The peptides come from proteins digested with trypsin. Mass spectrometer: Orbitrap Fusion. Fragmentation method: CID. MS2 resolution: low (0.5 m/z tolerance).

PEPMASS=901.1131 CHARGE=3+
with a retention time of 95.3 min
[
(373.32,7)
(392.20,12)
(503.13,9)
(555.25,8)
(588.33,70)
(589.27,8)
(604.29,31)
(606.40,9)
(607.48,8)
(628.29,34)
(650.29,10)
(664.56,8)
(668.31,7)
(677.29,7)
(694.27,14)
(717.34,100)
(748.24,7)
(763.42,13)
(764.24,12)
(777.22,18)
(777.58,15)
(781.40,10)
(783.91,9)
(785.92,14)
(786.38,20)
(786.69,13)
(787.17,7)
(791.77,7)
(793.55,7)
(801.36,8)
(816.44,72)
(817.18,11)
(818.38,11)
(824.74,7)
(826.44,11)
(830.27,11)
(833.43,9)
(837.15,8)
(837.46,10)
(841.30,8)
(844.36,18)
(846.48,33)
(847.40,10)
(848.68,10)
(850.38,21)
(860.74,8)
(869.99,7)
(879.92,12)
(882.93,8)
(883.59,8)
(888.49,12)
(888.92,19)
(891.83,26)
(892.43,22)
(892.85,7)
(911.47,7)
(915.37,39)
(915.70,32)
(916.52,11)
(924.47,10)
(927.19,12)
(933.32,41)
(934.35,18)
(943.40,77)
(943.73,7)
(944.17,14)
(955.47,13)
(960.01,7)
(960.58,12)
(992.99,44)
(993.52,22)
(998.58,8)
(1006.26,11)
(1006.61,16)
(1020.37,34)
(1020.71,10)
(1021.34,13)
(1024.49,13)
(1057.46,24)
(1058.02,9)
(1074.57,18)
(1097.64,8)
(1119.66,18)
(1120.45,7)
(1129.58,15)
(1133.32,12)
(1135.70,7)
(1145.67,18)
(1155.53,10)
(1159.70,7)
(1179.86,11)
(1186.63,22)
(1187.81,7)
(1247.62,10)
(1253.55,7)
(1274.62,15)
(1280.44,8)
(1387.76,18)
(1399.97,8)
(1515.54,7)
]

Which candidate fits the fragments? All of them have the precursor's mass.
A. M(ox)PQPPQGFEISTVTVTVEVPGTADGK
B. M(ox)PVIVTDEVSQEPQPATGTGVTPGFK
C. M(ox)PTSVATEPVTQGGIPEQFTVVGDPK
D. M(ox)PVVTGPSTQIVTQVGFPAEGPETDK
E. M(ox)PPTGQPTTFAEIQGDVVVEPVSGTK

E: M(ox)PPTGQPTTFAEIQGDVVVEPVSGTK. Ion types: b and y; matched: 3 for A, 1 for B, 5 for C, 6 for D and 15 for E.

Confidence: 99%
Fragment annotation: 392.20 y4 | 588.33 y6 | 589.27 y6 isotope | 628.29 b6 | 694.27 b13^2 | 717.34 y7 | 816.44 y8 | 826.44 b8 | 844.36 b16^2 | 915.37 y9 | 943.40 b18^2 | 992.99 b19^2 | 1057.46 b20^2 or b10-17 | 1074.57 b10 | 1129.58 y11 | 1145.67 b11 | 1155.53 b22^2 | 1186.63 y12 | 1187.81 y12 isotope | 1274.62 b12 | 1387.76 b13